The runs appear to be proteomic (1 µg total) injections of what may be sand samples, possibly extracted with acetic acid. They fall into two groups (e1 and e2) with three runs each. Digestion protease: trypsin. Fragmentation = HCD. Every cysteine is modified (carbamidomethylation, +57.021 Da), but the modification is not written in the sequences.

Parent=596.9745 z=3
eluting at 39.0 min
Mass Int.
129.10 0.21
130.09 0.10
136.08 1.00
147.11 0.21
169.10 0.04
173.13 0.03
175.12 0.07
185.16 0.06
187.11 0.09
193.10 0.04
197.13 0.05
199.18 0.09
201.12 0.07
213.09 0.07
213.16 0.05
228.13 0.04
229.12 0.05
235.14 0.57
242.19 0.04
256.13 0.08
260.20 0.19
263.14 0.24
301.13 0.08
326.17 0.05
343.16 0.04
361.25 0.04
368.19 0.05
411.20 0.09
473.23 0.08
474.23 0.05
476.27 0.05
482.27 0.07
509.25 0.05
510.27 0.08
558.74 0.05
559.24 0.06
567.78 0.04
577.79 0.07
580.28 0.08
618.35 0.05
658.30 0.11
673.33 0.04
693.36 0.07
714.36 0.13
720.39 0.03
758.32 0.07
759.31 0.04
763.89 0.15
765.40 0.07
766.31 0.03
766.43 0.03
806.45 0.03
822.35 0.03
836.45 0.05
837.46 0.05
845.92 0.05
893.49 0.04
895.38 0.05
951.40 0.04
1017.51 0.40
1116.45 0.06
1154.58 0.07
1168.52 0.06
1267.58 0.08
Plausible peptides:
#1 VYVSSVHPDLSETDLK (confidence 90%)
Chemical formula: C79H125N19O28
Share of listed intensity explained: 63%
Bonds covered: 7 of 15
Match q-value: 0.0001
Neutral mass: 1787.902 Da
Order not fixed by the main ion series: V1-Y2, S4-V6, P8-E12, T13-D14
Peak labels: {"y1-H2O+": 129.10, "y1-NH3+": 130.09, "imm Y": 136.08, "y1+": 147.11, "int(VS-H2O)": 169.10, "int(LS-CO)": 173.13, "int(VS)": 187.11, "int(LS)": 201.12, "int(PD)": 213.09, "int(DL)": 229.12, "a2+": 235.14, "y2-H2O+": 242.19, "y2+": 260.20, "b2+": 263.14, "int(PDL)": 326.17, "int(SSVH)": 411.20, "y4+": 476.27, "y10++": 577.79, "y13++": 714.36, "y14++": 763.89, "y9+": 1017.51, "y10+": 1154.58}